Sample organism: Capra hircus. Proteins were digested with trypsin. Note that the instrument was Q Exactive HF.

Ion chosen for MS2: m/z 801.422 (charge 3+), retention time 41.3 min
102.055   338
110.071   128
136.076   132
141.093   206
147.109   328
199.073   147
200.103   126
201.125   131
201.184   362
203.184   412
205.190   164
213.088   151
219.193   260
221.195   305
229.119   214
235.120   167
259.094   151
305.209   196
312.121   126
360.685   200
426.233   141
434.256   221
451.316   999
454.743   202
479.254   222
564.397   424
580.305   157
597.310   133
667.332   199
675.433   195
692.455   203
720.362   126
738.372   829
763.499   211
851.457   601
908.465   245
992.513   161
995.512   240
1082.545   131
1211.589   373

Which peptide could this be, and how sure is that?
[iTRAQ8plex]-C[Propionamide]TSALGSSEVEEAAQLK[iTRAQ8plex]
Confidence in the match: fairly high, 90%
Alternative assignments: n/a

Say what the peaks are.
451.316 y1+ +K[iTRAQ8plex]; 564.397 y2+ +L; 692.455 y3+ +Q; 763.499 y4+ +A; 479.254 b1+ +[iTRAQ8plex]-C[Propionamide]; 580.305 b2+ +T; 667.332 b3+ +S; 738.372 b4+ +A; 851.457 b5+ +L; 908.465 b6+ +G; 995.512 b7+ +S; 1082.545 b8+ +S; 1211.589 b9+ +E; 675.433 y3-NH3+; 720.362 b4-H2O+; 200.103 int(AQ); 229.119 int(EV); 102.055 immonium E; 305.209 whole tag

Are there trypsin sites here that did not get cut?
Missed sites: 0.

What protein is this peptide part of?
Ribosome-binding protein 1 (RRBP1, A0A452FQ35), residues 1475 to 1491 (not unique: other genes encoding it, 1).

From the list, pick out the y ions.
y1, y2, y3 and y4.

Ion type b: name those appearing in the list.
b1, b2, b3, b4, b5, b6, b7, b8 and b9.